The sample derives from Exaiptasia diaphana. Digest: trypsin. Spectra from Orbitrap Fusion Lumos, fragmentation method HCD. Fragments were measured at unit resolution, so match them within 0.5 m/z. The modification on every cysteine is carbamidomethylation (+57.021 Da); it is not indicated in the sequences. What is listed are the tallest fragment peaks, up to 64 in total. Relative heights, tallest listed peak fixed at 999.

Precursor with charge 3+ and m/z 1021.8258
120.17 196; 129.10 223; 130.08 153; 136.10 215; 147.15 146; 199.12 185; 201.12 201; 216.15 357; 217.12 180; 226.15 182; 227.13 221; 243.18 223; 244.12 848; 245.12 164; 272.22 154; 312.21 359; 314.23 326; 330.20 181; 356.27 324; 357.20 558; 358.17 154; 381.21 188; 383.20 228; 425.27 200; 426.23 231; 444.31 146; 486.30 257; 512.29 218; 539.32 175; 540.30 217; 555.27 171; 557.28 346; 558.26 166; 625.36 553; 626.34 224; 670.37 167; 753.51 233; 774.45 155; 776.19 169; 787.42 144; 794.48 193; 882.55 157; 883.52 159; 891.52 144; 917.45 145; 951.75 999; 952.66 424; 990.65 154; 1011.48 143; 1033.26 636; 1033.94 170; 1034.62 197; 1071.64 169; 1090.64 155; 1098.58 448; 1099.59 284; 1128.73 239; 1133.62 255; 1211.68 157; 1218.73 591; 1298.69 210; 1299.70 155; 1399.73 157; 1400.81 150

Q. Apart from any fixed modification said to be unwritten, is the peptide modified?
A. No, nothing to report.

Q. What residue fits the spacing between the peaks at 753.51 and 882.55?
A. The match is glutamate (E): gap 129.04, residue mass 129.04.

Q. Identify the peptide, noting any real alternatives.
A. NEIEAIESIYPEEFTSISEEKPFSFK - very high

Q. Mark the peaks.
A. immonium F = 120.17 | y1-H2O = 129.10 | immonium Y = 136.10 | y1 = 147.15 | a2 = 216.15 | b2-H2O = 226.15 | b2-NH3 = 227.13 | b2 = 244.12 | b3 = 357.20 | b3 isotope = 358.17 | y3 = 381.21 | b4 = 486.30 | b5-H2O = 539.32 | b5-NH3 = 540.30 | b5 = 557.28 | b5 isotope = 558.26 | y5 = 625.36 | y5 isotope = 626.34 | b6 = 670.37 | y6 = 753.51 | y7 = 882.55 | b15++ = 883.52 | y16++ = 951.75 | y8 = 1011.48 | y17++ = 1033.26 | y9 = 1098.58 | y9 isotope = 1099.59 | y10 = 1211.68 | y11 = 1298.69 | y11 isotope = 1299.70 | y12 = 1399.73 | y12 isotope = 1400.81